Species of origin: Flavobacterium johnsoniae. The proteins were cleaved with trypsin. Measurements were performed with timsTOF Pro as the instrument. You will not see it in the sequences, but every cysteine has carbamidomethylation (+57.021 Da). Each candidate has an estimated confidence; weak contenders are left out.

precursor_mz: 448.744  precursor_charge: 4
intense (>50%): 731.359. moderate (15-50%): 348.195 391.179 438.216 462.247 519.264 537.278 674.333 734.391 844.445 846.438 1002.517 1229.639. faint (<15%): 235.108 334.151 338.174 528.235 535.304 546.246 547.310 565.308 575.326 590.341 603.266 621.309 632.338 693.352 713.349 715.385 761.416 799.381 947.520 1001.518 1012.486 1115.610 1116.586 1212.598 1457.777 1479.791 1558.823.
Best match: IEGTTSLDGKLNLKM(ox)R (60%)
Measured neutral mass: 1790.947 Da
Ion assignments: 799.381 b8-18; 1002.517 b10; 1115.610 b11; 1212.598 b12-17; 1229.639 b12